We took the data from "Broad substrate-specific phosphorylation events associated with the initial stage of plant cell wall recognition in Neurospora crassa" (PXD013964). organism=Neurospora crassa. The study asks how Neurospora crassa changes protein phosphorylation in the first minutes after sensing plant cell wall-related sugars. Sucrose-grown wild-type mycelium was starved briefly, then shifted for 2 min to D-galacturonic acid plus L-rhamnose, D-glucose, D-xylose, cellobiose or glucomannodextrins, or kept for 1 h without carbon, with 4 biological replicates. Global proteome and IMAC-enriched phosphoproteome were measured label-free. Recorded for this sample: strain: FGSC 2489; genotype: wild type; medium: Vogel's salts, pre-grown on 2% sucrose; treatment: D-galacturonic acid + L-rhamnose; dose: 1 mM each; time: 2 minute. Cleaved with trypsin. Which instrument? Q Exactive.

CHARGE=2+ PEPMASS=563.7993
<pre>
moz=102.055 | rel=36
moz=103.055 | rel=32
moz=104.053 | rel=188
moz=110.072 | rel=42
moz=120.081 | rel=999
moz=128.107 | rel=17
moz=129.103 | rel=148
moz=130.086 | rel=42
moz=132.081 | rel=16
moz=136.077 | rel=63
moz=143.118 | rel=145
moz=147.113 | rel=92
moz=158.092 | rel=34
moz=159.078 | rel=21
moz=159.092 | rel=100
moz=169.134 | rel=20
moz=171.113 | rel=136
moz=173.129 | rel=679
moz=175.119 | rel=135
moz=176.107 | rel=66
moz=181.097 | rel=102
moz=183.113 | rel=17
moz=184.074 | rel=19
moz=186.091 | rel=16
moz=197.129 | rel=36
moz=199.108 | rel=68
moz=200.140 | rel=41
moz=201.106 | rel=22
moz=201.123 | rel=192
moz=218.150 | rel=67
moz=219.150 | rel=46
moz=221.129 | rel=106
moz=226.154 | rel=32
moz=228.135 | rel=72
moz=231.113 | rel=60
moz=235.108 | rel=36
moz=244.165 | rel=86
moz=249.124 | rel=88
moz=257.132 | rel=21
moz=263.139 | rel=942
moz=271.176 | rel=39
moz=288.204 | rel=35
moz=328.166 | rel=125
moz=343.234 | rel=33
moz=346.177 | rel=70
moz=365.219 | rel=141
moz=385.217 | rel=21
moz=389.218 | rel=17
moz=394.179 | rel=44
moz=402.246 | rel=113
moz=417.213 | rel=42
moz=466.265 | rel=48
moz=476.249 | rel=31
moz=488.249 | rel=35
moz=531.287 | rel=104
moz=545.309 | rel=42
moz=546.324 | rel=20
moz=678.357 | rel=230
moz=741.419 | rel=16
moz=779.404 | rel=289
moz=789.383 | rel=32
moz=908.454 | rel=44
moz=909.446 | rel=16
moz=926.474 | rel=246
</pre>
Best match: SLFTFENLR
Confidence in the match: 0.99
Alternatives: -
Modified residues: none
Formula: C52H79N13O15
Calculated monoisotopic mass: 1125.5819 Da
Error: +1.9 ppm
Cleavages seen: 7 of 8
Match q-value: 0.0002
Neutral mass: 1125.584 Da
Order not shown by the fragments: S1-L2
Fragment ions:
F immonium: 120.081
a_2: 173.129
y_6: 779.404
y_7: 926.474
y_5: 678.357
b_2: 201.123
y_1: 175.119
y_3: 402.246
int. FT-CO: 221.129
y_4: 531.287
int. FT: 249.124
int. NL: 228.135
int. FT-H2O: 231.113
y_7-H2O: 908.454
int. NL-CO: 200.140
y_2-NH3: 271.176
E immonium: 102.055
y_2: 288.204
y_1-NH3: 158.092
y_3-NH3: 385.217
b_2-H2O: 183.113
y_7-NH3: 909.446